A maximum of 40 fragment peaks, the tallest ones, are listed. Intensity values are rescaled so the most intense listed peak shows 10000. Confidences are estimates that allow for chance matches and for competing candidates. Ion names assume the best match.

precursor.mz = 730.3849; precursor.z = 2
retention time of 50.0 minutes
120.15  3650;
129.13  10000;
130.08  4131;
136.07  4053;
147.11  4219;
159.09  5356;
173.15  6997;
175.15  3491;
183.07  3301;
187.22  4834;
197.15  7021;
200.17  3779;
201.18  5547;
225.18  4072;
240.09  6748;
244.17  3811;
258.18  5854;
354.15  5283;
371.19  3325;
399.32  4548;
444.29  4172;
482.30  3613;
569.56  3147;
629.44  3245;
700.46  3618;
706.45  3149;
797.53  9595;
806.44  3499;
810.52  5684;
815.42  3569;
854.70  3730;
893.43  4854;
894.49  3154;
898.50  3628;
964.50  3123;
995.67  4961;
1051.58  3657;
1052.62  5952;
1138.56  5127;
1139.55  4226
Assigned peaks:
mz,ion
147.11,y1 +K
444.29,y4 +PIS
815.42,y8
201.18,b2 +SL
129.13,y1-H2O
183.07,b2-H2O
173.15,a2
Leading candidate: SLESLDLSGNPISK
Confidence: probable
Could also be: -
Calculated monoisotopic mass: 1458.7566 Da
Precursor mass error: -0.9 ppm
Share of listed intensity explained: 20%
Cleavages seen: 4 of 13
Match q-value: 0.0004
From protein: PDZ domain-containing protein (A0A913YDQ7)
Residues: 106-119
Protein's organism: Exaiptasia diaphana

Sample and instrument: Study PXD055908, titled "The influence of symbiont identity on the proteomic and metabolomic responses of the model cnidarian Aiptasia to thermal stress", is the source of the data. The sample analysed here came from Exaiptasia diaphana. Experimental condition: material: host tissue fraction (symbionts removed). Protein cleavage by trypsin. Instrument: Orbitrap Fusion Lumos, HCD. Fragment m/z values are accurate only to about 0.5.